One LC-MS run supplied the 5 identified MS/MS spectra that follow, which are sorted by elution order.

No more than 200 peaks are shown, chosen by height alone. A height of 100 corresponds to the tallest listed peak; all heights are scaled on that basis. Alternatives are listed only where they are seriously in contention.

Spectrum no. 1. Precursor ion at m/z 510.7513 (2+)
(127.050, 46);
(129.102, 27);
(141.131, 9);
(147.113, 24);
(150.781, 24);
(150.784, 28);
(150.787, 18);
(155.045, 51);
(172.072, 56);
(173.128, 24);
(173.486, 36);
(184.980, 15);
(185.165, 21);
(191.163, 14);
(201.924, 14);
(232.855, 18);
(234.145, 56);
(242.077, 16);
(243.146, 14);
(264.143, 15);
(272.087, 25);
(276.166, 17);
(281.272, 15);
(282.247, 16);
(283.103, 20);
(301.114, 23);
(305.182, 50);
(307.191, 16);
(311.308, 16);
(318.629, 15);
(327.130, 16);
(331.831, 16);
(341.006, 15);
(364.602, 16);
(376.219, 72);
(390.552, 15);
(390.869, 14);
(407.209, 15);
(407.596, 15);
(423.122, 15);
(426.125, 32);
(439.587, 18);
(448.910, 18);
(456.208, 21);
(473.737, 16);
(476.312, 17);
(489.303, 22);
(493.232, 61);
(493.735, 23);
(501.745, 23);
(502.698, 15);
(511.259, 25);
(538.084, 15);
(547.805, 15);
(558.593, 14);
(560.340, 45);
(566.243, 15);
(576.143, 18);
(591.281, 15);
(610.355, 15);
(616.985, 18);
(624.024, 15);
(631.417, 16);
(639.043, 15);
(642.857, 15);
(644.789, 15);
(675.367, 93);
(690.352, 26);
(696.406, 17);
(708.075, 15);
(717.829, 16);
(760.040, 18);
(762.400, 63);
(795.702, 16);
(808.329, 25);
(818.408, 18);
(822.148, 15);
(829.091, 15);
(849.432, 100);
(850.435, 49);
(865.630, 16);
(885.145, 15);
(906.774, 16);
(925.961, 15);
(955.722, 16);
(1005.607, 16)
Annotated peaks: y1+ 147.113; y2+ 234.145; y3+ 305.182; y4+ 376.219; y5+ 489.303; y6+ 560.340; y7+ 675.367; y8+ 762.400; y9+ 849.432; b2+ 172.072; y1-H2O+ 129.102; b2-NH3+ 155.045; b3-NH3+ 242.077; p-H2O++ 501.745; y9+ iso1 850.435
Putative peptide: GNSSDALAASK (very high)

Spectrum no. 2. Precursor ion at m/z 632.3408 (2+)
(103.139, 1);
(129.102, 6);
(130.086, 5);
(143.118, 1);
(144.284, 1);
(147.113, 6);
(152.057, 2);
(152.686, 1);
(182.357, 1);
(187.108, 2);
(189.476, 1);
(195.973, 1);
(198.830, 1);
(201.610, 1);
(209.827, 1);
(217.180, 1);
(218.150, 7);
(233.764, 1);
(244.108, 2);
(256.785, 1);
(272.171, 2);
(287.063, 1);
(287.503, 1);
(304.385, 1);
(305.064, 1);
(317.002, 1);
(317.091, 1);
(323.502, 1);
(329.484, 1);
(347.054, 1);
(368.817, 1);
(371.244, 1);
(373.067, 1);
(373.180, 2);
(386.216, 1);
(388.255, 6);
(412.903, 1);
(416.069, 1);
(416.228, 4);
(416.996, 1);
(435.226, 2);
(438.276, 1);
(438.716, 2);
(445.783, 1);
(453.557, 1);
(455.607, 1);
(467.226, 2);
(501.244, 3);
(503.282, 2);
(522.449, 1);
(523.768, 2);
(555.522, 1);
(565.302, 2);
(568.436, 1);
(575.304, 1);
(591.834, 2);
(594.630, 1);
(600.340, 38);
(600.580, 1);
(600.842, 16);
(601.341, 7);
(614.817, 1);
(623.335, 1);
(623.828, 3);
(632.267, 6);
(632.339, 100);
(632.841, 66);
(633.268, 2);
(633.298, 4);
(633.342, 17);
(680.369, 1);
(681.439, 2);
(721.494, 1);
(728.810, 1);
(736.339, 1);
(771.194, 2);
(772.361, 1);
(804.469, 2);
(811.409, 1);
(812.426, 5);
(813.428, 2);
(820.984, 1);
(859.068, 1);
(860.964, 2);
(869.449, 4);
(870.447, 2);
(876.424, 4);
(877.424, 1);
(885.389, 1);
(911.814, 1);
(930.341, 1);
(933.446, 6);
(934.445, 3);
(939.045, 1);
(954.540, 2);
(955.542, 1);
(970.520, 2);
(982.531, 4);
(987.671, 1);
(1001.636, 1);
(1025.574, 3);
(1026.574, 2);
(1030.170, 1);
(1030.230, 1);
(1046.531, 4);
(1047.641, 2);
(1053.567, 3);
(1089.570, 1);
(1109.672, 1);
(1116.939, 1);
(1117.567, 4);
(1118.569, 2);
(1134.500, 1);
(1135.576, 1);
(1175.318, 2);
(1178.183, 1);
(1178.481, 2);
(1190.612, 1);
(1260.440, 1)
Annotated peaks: y1+ 147.113; y2+ 218.150; y4+ 388.255; y5+ 503.282; b8+ 876.424; b8++ 438.716; b9+ 933.446; b9++ 467.226; b10+ 1046.531; b10++ 523.768; b11+ 1117.567; y1-H2O+ 129.102; y1-NH3+ 130.086; y11-H2O+ 1089.570; b8-CH4SO+ 812.426; b9-CH4SO+ 869.449; b10-CH4SO+ 982.531; b11-CH4SO+ 1053.567; p-CH4SO++ 600.340; p-H2O++ 623.335; p-NH3++ 623.828; p++ 632.339; p-CH4SO++ iso1 600.842; p-CH4SO++ iso2 601.341; p++ iso1 632.841; p++ iso2 633.342; b8-CH4SO+ iso1 813.428; b9-CH4SO+ iso1 870.447; b8+ iso1 877.424; b9+ iso1 934.445; b11+ iso1 1118.569
Putative peptide: RVGSM(+15.99)LTDGLAK (high)

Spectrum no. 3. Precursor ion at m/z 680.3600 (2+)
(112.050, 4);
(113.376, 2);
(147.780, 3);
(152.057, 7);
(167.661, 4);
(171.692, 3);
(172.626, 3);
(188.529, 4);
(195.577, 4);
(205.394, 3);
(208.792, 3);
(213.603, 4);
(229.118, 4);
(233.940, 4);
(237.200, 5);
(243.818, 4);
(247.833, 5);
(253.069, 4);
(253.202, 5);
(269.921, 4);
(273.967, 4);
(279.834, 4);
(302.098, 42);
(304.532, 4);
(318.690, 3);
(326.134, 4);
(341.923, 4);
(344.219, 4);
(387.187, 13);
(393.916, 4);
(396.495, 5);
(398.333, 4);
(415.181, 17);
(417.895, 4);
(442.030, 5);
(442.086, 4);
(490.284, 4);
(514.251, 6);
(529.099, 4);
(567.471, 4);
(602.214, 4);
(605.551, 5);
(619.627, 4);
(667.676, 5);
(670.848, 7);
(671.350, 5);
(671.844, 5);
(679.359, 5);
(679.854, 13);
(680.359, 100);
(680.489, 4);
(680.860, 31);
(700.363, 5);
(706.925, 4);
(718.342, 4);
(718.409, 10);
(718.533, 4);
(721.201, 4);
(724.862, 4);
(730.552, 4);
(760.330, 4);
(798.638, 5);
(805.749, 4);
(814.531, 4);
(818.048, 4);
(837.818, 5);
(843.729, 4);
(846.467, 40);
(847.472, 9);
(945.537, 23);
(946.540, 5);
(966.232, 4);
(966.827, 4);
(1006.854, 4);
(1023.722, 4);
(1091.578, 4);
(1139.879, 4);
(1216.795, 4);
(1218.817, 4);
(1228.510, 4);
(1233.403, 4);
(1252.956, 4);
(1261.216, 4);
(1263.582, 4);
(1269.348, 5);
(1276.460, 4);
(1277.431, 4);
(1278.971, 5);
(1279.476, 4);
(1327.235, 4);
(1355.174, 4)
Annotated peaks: y6+ 718.409; y8+ 846.467; y9+ 945.537; b3+ 302.098; b4+ 415.181; b5+ 514.251; a4+ 387.187; p++ 680.359; p++ iso1 680.860; y8+ iso1 847.472; y9+ iso1 946.540
Putative peptide: ADDLVGASQDKLK (high)

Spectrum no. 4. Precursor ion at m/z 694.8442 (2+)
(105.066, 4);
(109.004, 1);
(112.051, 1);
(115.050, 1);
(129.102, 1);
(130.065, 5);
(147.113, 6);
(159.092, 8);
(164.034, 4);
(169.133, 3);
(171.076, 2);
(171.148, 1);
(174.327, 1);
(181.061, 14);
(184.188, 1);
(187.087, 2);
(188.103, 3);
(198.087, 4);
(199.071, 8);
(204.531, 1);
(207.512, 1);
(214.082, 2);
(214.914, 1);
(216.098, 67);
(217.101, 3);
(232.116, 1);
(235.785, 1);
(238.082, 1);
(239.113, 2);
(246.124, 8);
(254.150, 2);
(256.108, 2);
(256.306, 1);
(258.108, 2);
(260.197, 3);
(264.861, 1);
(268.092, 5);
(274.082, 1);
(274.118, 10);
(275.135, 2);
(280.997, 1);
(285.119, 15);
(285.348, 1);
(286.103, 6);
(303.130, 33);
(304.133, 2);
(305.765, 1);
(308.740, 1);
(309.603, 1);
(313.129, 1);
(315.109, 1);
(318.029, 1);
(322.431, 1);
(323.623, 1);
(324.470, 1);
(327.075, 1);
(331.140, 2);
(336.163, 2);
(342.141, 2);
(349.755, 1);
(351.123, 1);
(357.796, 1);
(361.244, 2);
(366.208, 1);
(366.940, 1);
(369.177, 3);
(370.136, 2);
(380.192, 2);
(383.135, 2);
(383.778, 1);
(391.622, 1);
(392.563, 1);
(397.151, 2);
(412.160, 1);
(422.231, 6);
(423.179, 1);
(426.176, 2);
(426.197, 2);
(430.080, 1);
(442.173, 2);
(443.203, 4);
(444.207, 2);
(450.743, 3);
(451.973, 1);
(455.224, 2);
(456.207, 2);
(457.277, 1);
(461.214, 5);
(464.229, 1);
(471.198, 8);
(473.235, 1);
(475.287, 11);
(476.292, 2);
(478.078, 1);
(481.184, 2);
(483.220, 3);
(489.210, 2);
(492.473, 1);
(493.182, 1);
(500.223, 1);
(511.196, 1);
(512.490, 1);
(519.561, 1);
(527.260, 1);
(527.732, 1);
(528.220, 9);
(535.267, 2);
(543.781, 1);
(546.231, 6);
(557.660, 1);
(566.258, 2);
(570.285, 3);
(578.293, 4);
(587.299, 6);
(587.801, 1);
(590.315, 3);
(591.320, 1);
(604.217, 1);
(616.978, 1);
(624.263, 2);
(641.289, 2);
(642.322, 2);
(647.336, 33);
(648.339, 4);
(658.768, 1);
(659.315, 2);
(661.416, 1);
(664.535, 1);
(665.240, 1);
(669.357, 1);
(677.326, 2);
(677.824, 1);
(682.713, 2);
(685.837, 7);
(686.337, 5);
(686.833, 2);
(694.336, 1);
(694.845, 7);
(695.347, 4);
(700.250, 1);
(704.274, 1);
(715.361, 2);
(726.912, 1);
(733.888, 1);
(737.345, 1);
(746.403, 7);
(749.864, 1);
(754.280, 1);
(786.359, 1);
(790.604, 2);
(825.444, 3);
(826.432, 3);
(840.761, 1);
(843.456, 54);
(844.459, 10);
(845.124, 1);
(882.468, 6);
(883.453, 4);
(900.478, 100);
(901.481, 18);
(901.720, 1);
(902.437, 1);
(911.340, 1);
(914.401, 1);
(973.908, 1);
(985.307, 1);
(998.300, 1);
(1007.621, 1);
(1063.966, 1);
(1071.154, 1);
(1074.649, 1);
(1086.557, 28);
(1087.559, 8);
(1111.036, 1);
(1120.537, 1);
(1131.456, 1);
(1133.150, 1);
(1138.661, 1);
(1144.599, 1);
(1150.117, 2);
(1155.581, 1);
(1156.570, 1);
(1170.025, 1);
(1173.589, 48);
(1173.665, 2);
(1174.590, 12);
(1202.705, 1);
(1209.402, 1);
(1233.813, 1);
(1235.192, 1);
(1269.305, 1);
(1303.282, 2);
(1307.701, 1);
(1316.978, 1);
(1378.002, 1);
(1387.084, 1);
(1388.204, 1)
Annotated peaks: y1+ 147.113; y2+ 260.197; y3+ 361.244; y4+ 475.287; y5+ 590.315; y6+ 647.336; y7+ 746.403; y8+ 843.456; y8++ 422.231; y9+ 900.478; y9++ 450.743; y10+ 1086.557; y10++ 543.781; y11+ 1173.589; y11++ 587.299; b2+ 216.098; b3+ 303.130; b4+ 489.210; b5+ 546.231; b9+ 914.401; y1-H2O+ 129.102; y4-H2O+ 457.277; y8-H2O+ 825.444; y8-NH3+ 826.432; y9-H2O+ 882.468; y9-NH3+ 883.453; y10-NH3++ 535.267; y11-H2O+ 1155.581; y11-NH3+ 1156.570; y11-H2O++ 578.293; y12-H2O++ 642.322; b2-H2O+ 198.087; b2-NH3+ 199.071; b3-H2O+ 285.119; b3-NH3+ 286.103; b4-H2O+ 471.198; b5-H2O+ 528.220; a2+ 188.103; a3+ 275.135; a4+ 461.214; p-H2O++ 685.837; p++ 694.845; int. SW-CO 246.124; int. GPV 254.150; int. SW-H2O 256.108; int. SW 274.118; int. SWG-H2O 313.129; int. SWG 331.140; int. PVGD 369.177; int. DNTL 444.207; int. PVGDN 483.220; imm(W) 159.092; b2+ iso1 217.101; b3+ iso1 304.133; y4+ iso1 476.292; y11++ iso1 587.801; y5+ iso1 591.320; y6+ iso1 648.339; p-H2O++ iso1 686.337; p-H2O++ iso2 686.833; p++ iso1 695.347; y8+ iso1 844.459; y9+ iso1 901.481; y10+ iso1 1087.559; y11+ iso1 1174.590
Putative peptide: SQSWGPVGDNTLK (very high)

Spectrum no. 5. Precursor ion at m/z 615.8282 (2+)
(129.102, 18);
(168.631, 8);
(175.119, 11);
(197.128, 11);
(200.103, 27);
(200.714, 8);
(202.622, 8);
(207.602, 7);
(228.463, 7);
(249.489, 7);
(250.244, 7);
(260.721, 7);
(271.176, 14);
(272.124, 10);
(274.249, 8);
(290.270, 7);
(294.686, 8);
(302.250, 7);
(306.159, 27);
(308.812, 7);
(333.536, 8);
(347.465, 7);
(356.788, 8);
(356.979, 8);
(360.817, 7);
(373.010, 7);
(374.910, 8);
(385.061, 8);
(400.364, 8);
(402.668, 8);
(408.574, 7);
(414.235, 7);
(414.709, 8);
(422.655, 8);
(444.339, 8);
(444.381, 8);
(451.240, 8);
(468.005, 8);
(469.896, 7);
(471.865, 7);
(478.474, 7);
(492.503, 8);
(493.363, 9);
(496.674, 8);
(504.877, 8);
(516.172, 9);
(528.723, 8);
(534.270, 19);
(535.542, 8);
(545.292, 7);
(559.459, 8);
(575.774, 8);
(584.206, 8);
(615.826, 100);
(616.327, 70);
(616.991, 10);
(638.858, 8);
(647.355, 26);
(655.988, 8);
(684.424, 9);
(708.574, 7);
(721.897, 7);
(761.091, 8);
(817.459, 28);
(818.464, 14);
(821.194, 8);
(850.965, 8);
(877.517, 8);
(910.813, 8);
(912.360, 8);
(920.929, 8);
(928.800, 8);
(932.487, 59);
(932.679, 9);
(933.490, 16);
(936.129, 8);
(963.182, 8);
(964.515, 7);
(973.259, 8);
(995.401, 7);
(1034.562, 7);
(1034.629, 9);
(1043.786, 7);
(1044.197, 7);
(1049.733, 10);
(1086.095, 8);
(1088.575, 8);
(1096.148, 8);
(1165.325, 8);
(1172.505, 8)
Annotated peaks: y1+ 175.119; y2+ 306.159; y4+ 534.270; y5+ 647.355; y7+ 817.459; y8+ 932.487; y10+ 1088.575; b3+ 200.103; p++ 615.826; int. GVD 272.124; p++ iso1 616.327; y7+ iso1 818.464; y8+ iso1 933.490
Putative peptide: AAGVDGLILDMR (very high)

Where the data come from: Derived from Chlamydomonas reinhardtii. Recorded for this sample: material: soluble secretome of mating gametes; extract: SDS-PAGE gel slice, tryptic digest. Digestion enzyme: trypsin. Mass spectrometer used: Orbitrap Fusion.